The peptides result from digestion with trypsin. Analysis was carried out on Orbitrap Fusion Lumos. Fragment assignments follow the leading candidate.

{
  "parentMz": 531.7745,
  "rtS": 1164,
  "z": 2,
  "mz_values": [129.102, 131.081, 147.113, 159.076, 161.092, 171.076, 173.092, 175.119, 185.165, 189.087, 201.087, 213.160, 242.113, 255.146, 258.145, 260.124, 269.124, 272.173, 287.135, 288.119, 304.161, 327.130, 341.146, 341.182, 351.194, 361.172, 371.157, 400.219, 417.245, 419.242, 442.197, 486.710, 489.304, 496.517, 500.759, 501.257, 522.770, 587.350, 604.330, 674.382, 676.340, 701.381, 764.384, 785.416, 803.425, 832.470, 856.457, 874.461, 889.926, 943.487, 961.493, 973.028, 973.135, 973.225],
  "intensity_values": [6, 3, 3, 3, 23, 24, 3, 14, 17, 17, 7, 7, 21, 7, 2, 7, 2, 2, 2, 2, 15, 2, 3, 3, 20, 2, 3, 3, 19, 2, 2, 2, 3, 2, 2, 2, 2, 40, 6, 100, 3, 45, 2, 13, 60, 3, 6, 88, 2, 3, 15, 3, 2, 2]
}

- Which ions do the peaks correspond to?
  m/z 175.119: y1
m/z 304.161: y2
m/z 417.245: y3
m/z 587.350: y5
m/z 674.382: y6
m/z 803.425: y7
m/z 874.461: y8
m/z 961.493: y9
m/z 189.087: b2
m/z 260.124: b3
m/z 287.135: y2-NH3
m/z 400.219: y3-NH3
m/z 785.416: y7-H2O
m/z 856.457: y8-H2O
m/z 943.487: y9-H2O
m/z 171.076: b2-H2O
m/z 242.113: b3-H2O
m/z 371.157: b4-H2O
m/z 161.092: a2
m/z 522.770: prec-H2O++
m/z 131.081: int. SA-CO
m/z 159.076: int. SA
m/z 173.092: int. AE-CO
m/z 201.087: int. AE
m/z 258.145: int. SGI
m/z 288.119: int. SAE

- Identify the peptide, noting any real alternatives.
  TSAESGILER
P(correct): 0.99